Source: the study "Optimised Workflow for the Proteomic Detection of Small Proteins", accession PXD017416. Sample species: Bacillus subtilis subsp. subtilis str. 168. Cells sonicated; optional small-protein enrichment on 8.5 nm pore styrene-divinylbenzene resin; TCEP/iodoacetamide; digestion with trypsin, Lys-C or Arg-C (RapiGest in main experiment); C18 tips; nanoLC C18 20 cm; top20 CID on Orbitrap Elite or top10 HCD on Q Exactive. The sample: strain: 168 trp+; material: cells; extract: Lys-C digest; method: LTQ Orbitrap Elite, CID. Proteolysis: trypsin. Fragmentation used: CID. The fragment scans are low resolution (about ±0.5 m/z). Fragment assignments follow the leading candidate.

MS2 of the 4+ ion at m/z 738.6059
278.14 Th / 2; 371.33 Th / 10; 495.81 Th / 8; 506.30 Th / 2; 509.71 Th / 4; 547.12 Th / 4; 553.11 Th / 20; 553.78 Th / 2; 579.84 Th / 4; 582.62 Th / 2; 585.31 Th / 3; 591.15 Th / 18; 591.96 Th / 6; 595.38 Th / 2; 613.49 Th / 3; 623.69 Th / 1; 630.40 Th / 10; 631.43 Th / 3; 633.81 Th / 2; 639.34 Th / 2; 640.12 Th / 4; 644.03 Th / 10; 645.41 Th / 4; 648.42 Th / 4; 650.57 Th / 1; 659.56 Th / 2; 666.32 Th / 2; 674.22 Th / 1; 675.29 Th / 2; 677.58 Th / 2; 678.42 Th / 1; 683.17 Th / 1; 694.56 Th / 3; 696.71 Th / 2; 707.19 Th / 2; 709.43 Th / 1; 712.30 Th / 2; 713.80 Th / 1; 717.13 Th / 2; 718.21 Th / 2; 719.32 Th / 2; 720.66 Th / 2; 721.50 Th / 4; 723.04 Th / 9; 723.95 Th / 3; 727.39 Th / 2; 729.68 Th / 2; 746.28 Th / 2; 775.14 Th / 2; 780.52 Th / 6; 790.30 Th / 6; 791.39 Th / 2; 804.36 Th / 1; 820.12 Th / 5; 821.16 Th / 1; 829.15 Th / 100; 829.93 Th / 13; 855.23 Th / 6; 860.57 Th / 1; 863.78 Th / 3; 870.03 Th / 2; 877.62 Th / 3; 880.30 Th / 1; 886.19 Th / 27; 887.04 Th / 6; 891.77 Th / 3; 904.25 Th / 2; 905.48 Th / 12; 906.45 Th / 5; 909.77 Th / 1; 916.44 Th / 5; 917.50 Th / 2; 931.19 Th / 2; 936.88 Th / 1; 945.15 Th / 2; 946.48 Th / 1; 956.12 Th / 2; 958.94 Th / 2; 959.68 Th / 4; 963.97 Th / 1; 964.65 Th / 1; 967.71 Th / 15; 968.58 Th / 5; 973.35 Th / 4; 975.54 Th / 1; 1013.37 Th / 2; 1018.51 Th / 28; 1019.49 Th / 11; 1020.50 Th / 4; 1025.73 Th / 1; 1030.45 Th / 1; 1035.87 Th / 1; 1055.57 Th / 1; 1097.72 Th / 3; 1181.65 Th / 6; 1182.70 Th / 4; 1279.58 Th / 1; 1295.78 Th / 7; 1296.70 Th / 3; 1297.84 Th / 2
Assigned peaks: y6++ = 371.33; y15+++ = 553.11; y16+++ or b9++ = 591.15; b5 = 630.40; b5 13C = 631.43; y11++ = 644.03; b10++ = 648.42; y12++ = 694.56; y13++ = 723.04; y14++ = 780.52; b6 = 790.30; b6 13C = 791.39; y15++ = 829.15; y16++ = 886.19; b7 = 905.48; b7 13C = 906.45; y17++ = 967.71; b8 = 1018.51; b8 13C = 1019.49; b9 = 1181.65; b9 13C = 1182.70; b10 = 1295.78; b10 13C = 1296.70
Ranked matches:
- [Carbamyl]-VARFIC[Carbamidomethyl]DIYNPDGTPFEGDPRNNLK (75%)
- anything else (25%)